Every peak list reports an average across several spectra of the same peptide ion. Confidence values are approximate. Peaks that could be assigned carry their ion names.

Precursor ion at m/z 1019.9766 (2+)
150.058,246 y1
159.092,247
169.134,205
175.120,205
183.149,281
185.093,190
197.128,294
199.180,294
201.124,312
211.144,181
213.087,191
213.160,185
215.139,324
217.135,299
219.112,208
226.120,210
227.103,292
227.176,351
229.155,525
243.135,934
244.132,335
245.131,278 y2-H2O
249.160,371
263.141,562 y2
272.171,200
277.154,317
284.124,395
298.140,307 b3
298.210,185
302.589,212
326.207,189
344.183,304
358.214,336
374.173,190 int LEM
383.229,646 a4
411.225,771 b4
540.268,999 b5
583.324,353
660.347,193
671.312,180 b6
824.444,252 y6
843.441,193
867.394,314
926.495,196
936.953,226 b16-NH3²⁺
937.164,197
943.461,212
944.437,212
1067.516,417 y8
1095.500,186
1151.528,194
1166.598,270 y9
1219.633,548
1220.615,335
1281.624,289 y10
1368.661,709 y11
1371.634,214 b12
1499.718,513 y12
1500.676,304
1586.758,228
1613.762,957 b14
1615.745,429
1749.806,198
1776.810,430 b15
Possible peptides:
  Q[Gln->pyro-Glu]SVLEMSDVNERLEYLM [99%]
Backbone bonds with an ion: 12 of 16
Taxon: Escherichia coli

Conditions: Organism: Escherichia coli. Fragment ions were generated by HCD.